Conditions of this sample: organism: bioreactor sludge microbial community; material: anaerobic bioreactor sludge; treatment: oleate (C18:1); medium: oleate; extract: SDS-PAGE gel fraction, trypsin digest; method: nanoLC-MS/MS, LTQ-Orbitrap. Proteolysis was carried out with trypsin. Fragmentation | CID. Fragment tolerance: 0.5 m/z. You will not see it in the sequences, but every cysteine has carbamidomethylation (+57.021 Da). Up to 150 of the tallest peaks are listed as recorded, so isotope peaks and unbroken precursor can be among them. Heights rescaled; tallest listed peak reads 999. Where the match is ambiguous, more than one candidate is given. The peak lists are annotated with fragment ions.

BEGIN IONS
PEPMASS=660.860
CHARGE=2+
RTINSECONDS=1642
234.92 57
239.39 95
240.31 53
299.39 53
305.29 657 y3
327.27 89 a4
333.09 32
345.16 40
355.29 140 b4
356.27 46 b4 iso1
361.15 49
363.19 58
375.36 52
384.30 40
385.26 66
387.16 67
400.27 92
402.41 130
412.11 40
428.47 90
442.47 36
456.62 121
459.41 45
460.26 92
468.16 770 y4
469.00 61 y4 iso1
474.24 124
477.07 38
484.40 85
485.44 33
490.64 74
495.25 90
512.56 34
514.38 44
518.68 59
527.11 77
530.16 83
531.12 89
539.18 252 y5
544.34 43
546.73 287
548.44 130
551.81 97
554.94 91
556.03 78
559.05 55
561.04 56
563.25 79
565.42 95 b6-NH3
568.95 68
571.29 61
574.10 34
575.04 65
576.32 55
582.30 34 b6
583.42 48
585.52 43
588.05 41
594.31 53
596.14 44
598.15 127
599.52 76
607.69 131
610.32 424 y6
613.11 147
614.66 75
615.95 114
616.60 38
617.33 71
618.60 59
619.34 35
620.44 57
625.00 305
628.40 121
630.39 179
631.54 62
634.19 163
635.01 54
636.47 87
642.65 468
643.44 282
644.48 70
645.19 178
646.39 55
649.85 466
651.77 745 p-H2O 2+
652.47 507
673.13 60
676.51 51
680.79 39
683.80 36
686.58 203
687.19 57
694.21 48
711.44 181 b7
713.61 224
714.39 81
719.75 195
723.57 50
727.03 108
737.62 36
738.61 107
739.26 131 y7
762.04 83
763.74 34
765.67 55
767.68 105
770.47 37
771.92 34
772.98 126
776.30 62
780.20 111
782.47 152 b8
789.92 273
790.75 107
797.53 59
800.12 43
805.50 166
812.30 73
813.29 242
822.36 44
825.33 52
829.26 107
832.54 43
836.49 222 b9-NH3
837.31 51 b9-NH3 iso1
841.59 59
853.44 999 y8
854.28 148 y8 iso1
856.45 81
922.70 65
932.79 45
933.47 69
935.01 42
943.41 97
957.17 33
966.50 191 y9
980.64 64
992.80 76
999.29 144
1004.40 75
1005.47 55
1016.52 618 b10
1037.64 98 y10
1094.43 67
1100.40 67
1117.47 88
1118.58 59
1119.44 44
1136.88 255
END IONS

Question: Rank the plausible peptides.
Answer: AIVALNEAAYTGK
Probability: 0.99